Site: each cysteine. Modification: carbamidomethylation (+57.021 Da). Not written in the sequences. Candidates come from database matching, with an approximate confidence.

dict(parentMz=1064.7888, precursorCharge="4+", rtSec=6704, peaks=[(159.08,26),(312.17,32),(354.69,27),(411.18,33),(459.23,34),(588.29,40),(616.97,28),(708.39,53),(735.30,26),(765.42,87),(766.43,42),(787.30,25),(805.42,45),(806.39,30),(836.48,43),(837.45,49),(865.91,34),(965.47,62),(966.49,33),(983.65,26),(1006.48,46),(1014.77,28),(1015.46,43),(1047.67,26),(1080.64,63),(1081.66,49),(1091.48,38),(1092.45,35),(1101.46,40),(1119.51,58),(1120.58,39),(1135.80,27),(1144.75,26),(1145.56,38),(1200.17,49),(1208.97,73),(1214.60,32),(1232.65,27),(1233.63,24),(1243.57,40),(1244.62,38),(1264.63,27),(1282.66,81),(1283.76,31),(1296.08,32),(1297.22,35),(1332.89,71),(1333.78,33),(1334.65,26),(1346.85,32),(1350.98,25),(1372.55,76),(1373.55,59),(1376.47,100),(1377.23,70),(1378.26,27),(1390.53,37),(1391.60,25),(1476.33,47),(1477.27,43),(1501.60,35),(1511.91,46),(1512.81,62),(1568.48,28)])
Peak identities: 312.17 (y2); 411.18 (y3); 708.39 (y6); 354.69 (y6^2); 765.42 (y7); 836.48 (y8); 965.47 (y9); 1080.64 (y10); 1243.57 (y11); 1372.55 (y12); 1145.56 (y19^2); 1512.81 (y26^2); 805.42 (b6); 1006.48 (b9); 1119.51 (b10); 1232.65 (b11); 616.97 (b11^2); 787.30 (b6-H2O); 1214.60 (b21^2 or b11-H2O); 159.08 (imm(W)); 766.43 (y7 isotope); 806.39 (b6 isotope); 966.49 (y9 isotope); 1120.58 (b10 isotope); 1233.63 (b11 isotope); 1244.62 (y11 isotope); 1373.55 (y12 isotope)
Best hit: KYS[Formyl]VWIGGSILASLSTFQQM[Oxidation]WISKQEYDEAGPSIVHR
Estimated probability: 55%
Not ruled out: [Formyl]-KYSVWIGGSILASLSTFQQM[Oxidation]WISKQEYDEAGPSIVHR, probability 15%; KYSVWIGGS[Formyl]ILASLSTFQQM[Oxidation]WISKQEYDEAGPSIVHR, probability 10%; K[Formyl]YSVWIGGSILASLSTFQQM[Oxidation]WISKQEYDEAGPSIVHR, probability 5%

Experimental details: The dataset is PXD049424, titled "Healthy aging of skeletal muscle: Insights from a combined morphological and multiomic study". The sample material stems from Homo sapiens. Enzymatic digestion was performed using trypsin. Precursors were fragmented using HCD; instrument: Orbitrap Fusion Lumos. Fragments were measured at unit resolution, so match them within 0.5 m/z.